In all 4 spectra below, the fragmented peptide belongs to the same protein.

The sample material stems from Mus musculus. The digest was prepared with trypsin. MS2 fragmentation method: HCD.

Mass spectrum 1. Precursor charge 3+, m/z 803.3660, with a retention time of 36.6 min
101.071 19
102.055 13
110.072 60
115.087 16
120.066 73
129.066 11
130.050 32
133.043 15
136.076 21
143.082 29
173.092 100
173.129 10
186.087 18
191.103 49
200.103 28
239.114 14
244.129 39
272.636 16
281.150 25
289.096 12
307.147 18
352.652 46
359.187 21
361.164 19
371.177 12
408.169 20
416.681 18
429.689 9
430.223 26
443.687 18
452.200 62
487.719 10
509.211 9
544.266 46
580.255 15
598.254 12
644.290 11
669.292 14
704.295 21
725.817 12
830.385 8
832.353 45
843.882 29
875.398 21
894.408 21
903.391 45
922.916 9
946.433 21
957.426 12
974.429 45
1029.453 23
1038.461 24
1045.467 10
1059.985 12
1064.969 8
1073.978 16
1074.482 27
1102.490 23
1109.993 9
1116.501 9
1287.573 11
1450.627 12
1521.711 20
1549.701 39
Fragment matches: immonium Q at 101.071 | y1-H2O at 102.055 | immonium H at 110.072 | int. AA-CO at 115.087 | y1 at 120.066 | int. GA at 129.066 | immonium C(cam) at 133.043 | immonium Y at 136.076 | int. AA at 143.082 | y2-H2O at 173.092 | int. AN at 186.087 | y2 at 191.103 | int. QA at 200.103 | int. HT at 239.114 | y3-H2O at 244.129 | b5^2 at 272.636 | int. C[Carbamidomethyl]Q at 289.096 | b6^2 at 352.652 | b3 at 359.187 | b7-NH3^2 at 408.169 | b7^2 at 416.681 | b4 at 430.223 | b8-NH3^2 at 443.687 | b8^2 at 452.200 | b9^2 at 487.719 | b5 at 544.266 | b11^2 at 580.255 | b12^2 at 644.290 | b6 at 704.295 | b13^2 at 725.817 | b7 at 832.353 | b15^2 at 843.882 | a8 at 875.398 | b16^2 at 894.408 | b8 at 903.391 | b17^2 at 922.916 | a9 at 946.433 | b18-H2O^2 at 957.426 | b9 at 974.429 | b20-H2O^2 at 1029.453 | b20^2 at 1038.461 | b21-H2O^2 at 1064.969 | b21^2 at 1073.978 | b21^2 13C at 1074.482 | b10 at 1102.490 | b12 at 1287.573 | b13 at 1450.627 | a14 at 1521.711 | b14 at 1549.701
Suggested sequence: RAMANC[Carbamidomethyl]QAAQGQYVHTGSSGAAAT 99%

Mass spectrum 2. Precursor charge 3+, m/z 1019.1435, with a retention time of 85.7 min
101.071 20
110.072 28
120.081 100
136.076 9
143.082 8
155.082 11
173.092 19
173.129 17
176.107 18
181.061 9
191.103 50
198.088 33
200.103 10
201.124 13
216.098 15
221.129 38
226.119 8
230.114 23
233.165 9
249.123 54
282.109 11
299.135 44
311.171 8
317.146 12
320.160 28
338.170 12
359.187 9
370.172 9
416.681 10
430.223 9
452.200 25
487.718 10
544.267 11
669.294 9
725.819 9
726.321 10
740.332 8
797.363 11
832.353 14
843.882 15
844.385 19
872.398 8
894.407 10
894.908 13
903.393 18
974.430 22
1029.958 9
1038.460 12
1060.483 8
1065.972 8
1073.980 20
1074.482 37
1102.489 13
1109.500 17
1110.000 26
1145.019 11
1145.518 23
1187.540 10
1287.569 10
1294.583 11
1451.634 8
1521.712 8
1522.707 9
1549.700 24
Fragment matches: immonium Q at 101.071 | immonium H at 110.072 | immonium F at 120.081 | immonium Y at 136.076 | int. AA at 143.082 | y2-H2O at 173.092 | int. SL-CO at 173.129 | y2 at 191.103 | int. QS-H2O at 198.088 | int. QA at 200.103 | int. SL at 201.124 | int. QS at 216.098 | int. FT-CO at 221.129 | int. TQ at 230.114 | int. FT at 249.123 | int. TQS-H2O at 299.135 | int. TQS at 317.146 | y3-H2O at 320.160 | y3 at 338.170 | b3 at 359.187 | b7^2 at 416.681 | b4 at 430.223 | b8^2 at 452.200 | b9^2 at 487.718 | b5 at 544.267 | b13^2 at 725.819 | b13^2 13C at 726.321 | b7 at 832.353 | b15^2 at 843.882 | b15^2 13C at 844.385 | b16^2 at 894.407 | b16^2 13C at 894.908 | b8 at 903.393 | b9 at 974.430 | b20^2 at 1038.460 | b21^2 at 1073.980 | b21^2 13C at 1074.482 | b10 at 1102.489 | b22^2 at 1109.500 | b22^2 13C at 1110.000 | b23^2 at 1145.019 | b23^2 13C at 1145.518 | b12 at 1287.569 | b26-NH3^2 at 1294.583 | a14 at 1521.712 | a14 13C at 1522.707 | b14 at 1549.700
Suggested sequence: RAMANC[Carbamidomethyl]QAAQGQYVHTGSSGAAATQSLFTA 99%

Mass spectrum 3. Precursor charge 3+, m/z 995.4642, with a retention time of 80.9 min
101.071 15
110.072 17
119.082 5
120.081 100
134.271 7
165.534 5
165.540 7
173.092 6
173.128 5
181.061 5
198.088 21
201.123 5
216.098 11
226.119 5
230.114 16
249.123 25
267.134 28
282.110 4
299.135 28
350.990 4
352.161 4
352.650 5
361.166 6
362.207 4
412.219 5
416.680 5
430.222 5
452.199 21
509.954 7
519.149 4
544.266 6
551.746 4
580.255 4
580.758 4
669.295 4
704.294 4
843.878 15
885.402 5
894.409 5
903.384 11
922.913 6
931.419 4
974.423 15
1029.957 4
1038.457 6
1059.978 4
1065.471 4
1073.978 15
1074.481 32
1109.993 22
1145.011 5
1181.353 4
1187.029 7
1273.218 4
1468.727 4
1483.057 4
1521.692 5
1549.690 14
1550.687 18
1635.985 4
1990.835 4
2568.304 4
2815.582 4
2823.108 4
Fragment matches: immonium Q at 101.071 | immonium H at 110.072 | immonium F at 120.081 | int. AT at 173.092 | int. SL-CO at 173.128 | int. QS-H2O at 198.088 | int. SL at 201.123 | int. QS at 216.098 | int. TQ at 230.114 | y2-H2O at 249.123 | y2 at 267.134 | b6^2 at 352.650 | y3-H2O at 362.207 | b7^2 at 416.680 | b4 at 430.222 | b8^2 at 452.199 | b5 at 544.266 | b10^2 at 551.746 | b11^2 at 580.255 | b11^2 13C at 580.758 | b6 at 704.294 | b15^2 at 843.878 | b16-H2O^2 at 885.402 | b16^2 at 894.409 | b8 at 903.384 | b17^2 at 922.913 | b9 at 974.423 | b20-NH3^2 at 1029.957 | b20^2 at 1038.457 | b21-NH3^2 at 1065.471 | b21^2 at 1073.978 | b21^2 13C at 1074.481 | b23^2 at 1145.011 | b24-NH3^2 at 1187.029 | a14 at 1521.692 | b14 at 1549.690 | b14 13C at 1550.687
Suggested sequence: RAMANC[Carbamidomethyl]QAAQGQYVHTGSSGAAATQSLFT 99%

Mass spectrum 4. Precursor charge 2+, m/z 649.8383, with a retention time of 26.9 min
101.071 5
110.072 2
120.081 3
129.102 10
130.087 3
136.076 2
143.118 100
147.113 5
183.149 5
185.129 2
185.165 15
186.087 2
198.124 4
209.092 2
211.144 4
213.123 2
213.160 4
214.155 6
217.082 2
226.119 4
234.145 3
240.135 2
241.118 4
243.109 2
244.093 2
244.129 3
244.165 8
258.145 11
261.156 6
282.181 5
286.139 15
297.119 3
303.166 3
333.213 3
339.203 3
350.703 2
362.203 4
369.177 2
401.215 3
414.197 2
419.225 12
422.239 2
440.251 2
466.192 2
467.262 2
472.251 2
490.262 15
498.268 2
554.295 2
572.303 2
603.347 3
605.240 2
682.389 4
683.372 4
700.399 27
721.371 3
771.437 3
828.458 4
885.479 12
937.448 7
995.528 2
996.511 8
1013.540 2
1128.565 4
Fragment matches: immonium Q at 101.071 | y1-H2O at 129.102 | y1-NH3 at 130.087 | a1 at 143.118 | y1 at 147.113 | int. PL-CO at 183.149 | int. LA at 185.129 | int. QG at 186.087 | int. PL at 211.144 | int. GAP at 226.119 | int. QGG at 243.109 | int. DQ at 244.093 | y2-NH3 at 244.129 | a2 at 258.145 | y2 at 261.156 | int. APL at 282.181 | b2 at 286.139 | int. GAPL at 339.203 | y7^2 at 350.703 | y3 at 362.203 | y4-H2O at 401.215 | b3 at 414.197 | y4 at 419.225 | int. PLAGT at 440.251 | y5-H2O at 472.251 | y5 at 490.262 | y11-H2O^2 at 498.268 | int. PLAGTN at 554.295 | y6 at 603.347 | y7-H2O at 682.389 | y7-NH3 at 683.372 | y7 at 700.399 | y8 at 771.437 | y9 at 828.458 | y10 at 885.479 | y11-H2O at 995.528 | y11-NH3 at 996.511 | y11 at 1013.540 | y12 at 1128.565
Suggested sequence: [Carbamidomethyl]-LDQGGAPLAGTNK 85%; something else 15%

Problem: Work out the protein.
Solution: Fructose-bisphosphate aldolase B (Aldob, Q91Y97).

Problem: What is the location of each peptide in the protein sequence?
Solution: LDQGGAPLAGTNK (109-121), RAMANCQAAQGQYVHTGSSGAAAT (331-354), RAMANCQAAQGQYVHTGSSGAAATQSLFT (331-359), RAMANCQAAQGQYVHTGSSGAAATQSLFTA (331-360).

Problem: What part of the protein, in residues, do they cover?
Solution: Residue count: 43 covered of 364 total (12%).